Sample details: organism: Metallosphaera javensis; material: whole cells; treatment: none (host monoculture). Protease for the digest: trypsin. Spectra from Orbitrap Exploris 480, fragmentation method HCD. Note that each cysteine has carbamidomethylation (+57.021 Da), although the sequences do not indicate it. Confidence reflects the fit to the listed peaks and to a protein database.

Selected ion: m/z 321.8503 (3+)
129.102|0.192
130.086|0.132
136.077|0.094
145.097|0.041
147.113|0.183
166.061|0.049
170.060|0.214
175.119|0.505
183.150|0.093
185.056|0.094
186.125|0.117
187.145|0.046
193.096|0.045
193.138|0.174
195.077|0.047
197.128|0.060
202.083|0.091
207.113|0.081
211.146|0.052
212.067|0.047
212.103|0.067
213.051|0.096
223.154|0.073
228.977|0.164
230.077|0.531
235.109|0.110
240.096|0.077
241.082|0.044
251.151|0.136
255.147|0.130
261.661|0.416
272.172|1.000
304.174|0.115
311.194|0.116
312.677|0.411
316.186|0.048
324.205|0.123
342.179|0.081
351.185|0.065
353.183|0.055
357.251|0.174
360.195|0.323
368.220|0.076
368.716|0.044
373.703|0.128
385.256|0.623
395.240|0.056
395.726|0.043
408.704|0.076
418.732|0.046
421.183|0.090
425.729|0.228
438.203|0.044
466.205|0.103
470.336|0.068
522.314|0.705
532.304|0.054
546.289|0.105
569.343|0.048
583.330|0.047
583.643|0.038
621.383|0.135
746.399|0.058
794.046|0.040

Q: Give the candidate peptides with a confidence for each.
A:
1. IDNVHIPR - 99%

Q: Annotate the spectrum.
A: y(1) 175.119; int. IP-CO 183.150; int. DN-CO 202.083; int. IP 211.146; int. HI-CO 223.154; int. DN 230.077; int. HI 251.151; y(2)-NH3 255.147; y(4)^2 261.661; y(2) 272.172; y(5)^2 311.194; y(6)^2 368.220; y(3) 385.256; y(7)^2 425.729; int. DNVH 466.205; y(4) 522.314; y(5) 621.383

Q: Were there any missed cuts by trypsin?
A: Count: 0.